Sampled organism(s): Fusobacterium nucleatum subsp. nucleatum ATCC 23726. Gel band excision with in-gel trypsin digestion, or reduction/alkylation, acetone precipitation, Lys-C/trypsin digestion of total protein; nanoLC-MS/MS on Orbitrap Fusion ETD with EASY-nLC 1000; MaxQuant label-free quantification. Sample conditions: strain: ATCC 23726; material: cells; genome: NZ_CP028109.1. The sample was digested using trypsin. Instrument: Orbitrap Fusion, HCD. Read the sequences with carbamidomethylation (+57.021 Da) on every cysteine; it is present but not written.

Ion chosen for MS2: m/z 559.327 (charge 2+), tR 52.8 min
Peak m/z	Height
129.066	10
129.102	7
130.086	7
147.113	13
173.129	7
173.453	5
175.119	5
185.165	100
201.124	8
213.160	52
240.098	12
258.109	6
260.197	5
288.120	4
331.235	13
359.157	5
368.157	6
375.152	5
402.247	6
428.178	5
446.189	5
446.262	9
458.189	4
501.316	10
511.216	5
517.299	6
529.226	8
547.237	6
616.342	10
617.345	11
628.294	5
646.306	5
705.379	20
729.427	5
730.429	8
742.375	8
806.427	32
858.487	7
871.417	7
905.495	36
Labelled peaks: 147.11 (y1), 260.20 (y2), 331.24 (y3), 446.26 (y4), 517.30 (y5), 705.38 (y7), 806.43 (y8), 905.50 (y9), 213.16 (b2), 129.10 (y1-H2O), 130.09 (y1-NH3), 185.17 (a2), 173.13 (int(VT-CO)), 201.12 (int(VT)), 288.12 (int(TAD)), 359.16 (int(TADA)), 375.15 (int(STAD))
Proposed peptide: VIVTSTADAIK (very high)
Formula: C49H88N12O17
Calculated mass: 1116.6390 Da
Backbone bonds with an ion: 8 of 10
Protein: Phosphoenolpyruvate-dependent sugar phosphotransferase system, EIIA 2 (fruA, D5RB98)
Protein positions: 246-256
Species: Fusobacterium nucleatum
Neutral mass: 1116.639 Da
Probable co-eluting peptide: EQQLDVINR, 2+, precursor 557.80. Ions: 175.12 (y1), 258.11 (b2), 402.25 (y3), 501.32 (y4), 616.34 (y5), 729.43 (y6)